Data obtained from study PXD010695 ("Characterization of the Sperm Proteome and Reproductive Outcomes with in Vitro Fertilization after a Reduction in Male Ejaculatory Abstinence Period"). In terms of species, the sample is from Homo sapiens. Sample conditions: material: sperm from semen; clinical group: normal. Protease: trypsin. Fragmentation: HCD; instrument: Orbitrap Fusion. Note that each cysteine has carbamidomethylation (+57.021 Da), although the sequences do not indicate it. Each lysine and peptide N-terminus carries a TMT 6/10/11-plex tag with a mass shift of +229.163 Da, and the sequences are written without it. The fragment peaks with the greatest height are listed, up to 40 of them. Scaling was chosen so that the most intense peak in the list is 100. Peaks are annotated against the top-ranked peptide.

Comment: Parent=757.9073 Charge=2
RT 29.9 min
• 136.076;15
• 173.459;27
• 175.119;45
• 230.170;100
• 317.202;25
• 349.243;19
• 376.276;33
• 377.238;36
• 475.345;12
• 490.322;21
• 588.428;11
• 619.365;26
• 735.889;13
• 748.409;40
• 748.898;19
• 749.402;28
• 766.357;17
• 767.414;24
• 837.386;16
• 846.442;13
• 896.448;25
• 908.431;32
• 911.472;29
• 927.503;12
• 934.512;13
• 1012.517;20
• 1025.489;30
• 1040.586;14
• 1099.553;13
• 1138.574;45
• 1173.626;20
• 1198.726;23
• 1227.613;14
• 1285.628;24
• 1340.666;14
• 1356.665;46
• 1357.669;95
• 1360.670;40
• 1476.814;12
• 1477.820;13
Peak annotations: 175.119 y1+ | 896.448 y7+ | 1025.489 y8+ | 1138.574 y9+ | 377.238 b1+ | 490.322 b2+ | 619.365 b3+ | 748.409 b4+ | 911.472 b5+ | 1012.517 b6+ | 1099.553 b7+ | 1227.613 b8+ | 349.243 a1+ | 748.898 precursor-H2O++ | 136.076 Y immonium | 230.170 tag ion | 749.402 precursor-H2O++ 13C
Matches:
#1 FLEEYTSQLR: 99%
Formula: C66[13C]4H108N15[15N]O21
Calculated mass: 1513.7979 Da
Error: +1.4 ppm
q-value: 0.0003
Looks chimeric with: SPEELAALVK, 2+, precursor 757.96. Ions: 376.276 y1+ | 475.345 y2+ | 588.428 y3+ | 927.503 b7+ | 1040.586 b8+ | 1198.726 y9+